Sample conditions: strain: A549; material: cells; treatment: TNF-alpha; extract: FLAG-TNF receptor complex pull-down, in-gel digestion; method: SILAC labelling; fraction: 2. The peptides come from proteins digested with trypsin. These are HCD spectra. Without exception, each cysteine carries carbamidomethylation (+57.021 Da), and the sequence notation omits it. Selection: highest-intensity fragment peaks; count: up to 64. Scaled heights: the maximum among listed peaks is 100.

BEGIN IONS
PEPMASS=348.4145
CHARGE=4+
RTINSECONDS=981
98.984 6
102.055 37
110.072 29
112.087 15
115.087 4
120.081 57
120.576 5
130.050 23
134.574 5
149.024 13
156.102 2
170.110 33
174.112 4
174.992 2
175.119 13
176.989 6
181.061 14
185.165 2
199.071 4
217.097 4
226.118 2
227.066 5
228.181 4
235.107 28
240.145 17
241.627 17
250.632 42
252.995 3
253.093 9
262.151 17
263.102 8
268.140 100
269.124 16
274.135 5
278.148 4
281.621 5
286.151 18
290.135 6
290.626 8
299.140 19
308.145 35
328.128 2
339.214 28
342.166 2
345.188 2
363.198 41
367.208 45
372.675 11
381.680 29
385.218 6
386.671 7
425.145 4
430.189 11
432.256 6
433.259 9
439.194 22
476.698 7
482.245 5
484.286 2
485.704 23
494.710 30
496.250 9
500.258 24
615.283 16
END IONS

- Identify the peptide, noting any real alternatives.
  ERVEDFDHTSR (0.99)

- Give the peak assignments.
  102.06  a1+
110.07  immonium H
112.09  immonium R-NH3
120.08  immonium F
134.57  b2-H2O++
175.12  y1+
235.11  DF-CO internal
241.63  y4-H2O++
250.63  y4++
253.09  DH internal
262.15  y2+
263.10  DF internal
268.14  b2-H2O+
269.12  b2-NH3+
286.15  b2+
299.14  y5-H2O++
308.15  y5++
345.19  y3-H2O+
363.20  y3+
367.21  b3-H2O+
372.68  y6-H2O++
381.68  y6++
385.22  b3+
430.19  y7-H2O++
439.19  y7++
482.25  y4-H2O+
494.71  y8-H2O++
496.25  b4-H2O+
500.26  y4+
615.28  y5+

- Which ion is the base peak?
  m/z 268.140 is b2-H2O+: the first 2 residues (ER), charge 1+ after loss of water.

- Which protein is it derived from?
  OTU domain-containing protein 4 (OTUD4, Q01804), residues 425 to 435.